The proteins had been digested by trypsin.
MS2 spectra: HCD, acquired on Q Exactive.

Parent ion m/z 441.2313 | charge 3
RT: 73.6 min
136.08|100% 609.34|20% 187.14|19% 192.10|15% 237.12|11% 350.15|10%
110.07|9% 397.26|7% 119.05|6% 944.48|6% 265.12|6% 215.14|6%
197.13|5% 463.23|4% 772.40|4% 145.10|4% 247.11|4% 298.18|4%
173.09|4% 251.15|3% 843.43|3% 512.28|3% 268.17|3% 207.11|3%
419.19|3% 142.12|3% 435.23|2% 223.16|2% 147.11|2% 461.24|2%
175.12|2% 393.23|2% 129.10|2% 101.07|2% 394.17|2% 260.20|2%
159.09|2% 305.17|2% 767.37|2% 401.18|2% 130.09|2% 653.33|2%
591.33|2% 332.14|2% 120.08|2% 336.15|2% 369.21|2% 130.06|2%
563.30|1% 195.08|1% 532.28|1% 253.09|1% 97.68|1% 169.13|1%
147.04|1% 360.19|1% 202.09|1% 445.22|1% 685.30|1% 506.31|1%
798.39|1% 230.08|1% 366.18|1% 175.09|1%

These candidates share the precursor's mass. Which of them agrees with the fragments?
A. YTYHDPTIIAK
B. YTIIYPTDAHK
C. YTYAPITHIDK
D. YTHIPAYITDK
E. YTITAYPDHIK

E; YTITAYPDHIK. How many b and y ions match? 2 for A, 3 for B, 3 for C, 2 for D and 10 for E.

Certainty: 99%
Peak identities:
110.07 → H immonium
129.10 → y1-H2O
130.09 → y1-NH3
136.08 → Y immonium
145.10 → int(TA-CO)
147.11 → y1
173.09 → int(TA)
187.14 → int(TI-CO)
197.13 → int(TI-H2O)
215.14 → int(TI)
223.16 → int(HI-CO)
237.12 → a2
247.11 → b2-H2O
251.15 → int(HI)
253.09 → int(DH)
260.20 → y2
265.12 → b2
305.17 → y5++
336.15 → int(TAY)
350.15 → int(PDH)
360.19 → b3-H2O
366.18 → int(DHI)
397.26 → y3
461.24 → b4-H2O
463.23 → int(PDHI)
512.28 → y4
532.28 → b5-H2O
591.33 → y5-H2O
609.34 → y5
772.40 → y6
843.43 → y7
944.48 → y8